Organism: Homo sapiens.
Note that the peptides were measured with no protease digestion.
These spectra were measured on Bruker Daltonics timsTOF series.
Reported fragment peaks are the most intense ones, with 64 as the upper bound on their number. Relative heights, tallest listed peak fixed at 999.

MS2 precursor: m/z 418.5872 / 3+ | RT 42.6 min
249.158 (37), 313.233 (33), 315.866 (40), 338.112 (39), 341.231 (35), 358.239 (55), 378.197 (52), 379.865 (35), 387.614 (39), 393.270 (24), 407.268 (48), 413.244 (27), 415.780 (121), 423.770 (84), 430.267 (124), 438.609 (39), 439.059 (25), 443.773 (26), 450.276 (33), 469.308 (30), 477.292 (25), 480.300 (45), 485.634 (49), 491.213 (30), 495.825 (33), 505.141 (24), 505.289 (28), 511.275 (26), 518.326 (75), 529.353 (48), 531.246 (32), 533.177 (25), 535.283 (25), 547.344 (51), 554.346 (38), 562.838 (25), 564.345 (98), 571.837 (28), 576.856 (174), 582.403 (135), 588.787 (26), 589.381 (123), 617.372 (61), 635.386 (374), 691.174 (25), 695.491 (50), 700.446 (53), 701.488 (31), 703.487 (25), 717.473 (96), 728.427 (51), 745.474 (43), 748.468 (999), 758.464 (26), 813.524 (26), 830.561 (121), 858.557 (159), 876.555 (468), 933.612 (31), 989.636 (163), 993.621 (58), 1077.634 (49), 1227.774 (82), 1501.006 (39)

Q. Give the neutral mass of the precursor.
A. Take the m/z, subtract 1.00728, multiply what remains by 3, and you get 1252.740 Da.

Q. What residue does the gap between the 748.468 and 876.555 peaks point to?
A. The residue mass of lysine (K) is 128.095, which matches the gap of 128.087.

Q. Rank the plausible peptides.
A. TYLKIARLYL
Est. probability: 0.99

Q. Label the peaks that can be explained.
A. 748.47 y6; 876.56 y7; 635.39 y5; 576.86 y9^2; 989.64 y8; 430.27 y7-NH3^2; 564.35 y4; 423.77 b7^2; 518.33 internal-YLKI; 378.20 b3; 480.30 b8^2; 341.23 internal-IAR

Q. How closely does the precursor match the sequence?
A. The deviation from the calculated m/z of 418.5921 is -11.6 ppm.

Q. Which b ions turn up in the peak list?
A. b3, b7 and b8.